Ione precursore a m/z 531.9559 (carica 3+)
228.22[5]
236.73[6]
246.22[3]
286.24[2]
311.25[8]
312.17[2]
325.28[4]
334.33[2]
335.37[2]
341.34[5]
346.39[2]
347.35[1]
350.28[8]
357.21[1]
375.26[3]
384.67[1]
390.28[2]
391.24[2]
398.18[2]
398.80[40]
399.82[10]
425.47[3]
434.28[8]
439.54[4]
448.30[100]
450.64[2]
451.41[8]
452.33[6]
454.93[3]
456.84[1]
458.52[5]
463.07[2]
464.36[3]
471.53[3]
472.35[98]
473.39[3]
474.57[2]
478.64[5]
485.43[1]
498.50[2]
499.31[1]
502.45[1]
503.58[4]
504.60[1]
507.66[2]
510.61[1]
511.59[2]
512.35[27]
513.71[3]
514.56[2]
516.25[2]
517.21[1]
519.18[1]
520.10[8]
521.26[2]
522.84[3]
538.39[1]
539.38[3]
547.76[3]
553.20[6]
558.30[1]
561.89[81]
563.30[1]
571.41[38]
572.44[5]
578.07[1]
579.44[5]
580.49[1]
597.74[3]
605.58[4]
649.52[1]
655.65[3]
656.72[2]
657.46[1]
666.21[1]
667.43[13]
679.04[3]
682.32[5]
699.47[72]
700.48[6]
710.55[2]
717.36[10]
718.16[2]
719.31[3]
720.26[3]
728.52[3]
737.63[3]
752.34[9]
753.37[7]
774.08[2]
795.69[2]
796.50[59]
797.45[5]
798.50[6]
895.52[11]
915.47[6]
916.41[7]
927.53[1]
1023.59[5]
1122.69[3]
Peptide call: [TMTpro]-FSQEVQVPEAR
Reliability: 99%
Elemental formula: C64[13C]7H113N17[15N]2O22
Error: -1.5 ppm
Protein match: Ribonucleoside-diphosphate reductase subunit M2 B (RRM2B, Q7LG56)
Residues: 111-121
Species: Homo sapiens
Measured neutral mass: 1592.846 Da
Stretches of unproven order: F1-S2, A10-R11
Marked peaks: 228.22 y2-H2O, 236.73 y4(2+), 246.22 y2, 350.28 y6(2+), 375.26 y3, 398.80 b4(2+), 448.30 b5(2+), 464.36 y8(2+), 472.35 y4, 473.39 y4 M+1, 512.35 b6(2+), 539.38 b2, 561.89 b7(2+), 571.41 y5, 572.44 y5 M+1, 667.43 b3, 699.47 y6, 700.48 y6 M+1, 796.50 b4, 797.45 b4 M+1, 798.50 y7, 895.52 b5, 1023.59 b6, 1122.69 b7

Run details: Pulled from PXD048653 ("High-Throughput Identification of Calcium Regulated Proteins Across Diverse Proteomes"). Origin (species): Homo sapiens. Experimental condition: strain: HEK293T; material: cell lysate, soluble fraction after heating; treatment: thermal gradient 42-62 °C (PISA); fraction: 2. Protease: trypsin. The peptide ions were fragmented by CID; the mass spectrometer was Orbitrap Eclipse. The fragment scans are low resolution (about ±0.5 m/z).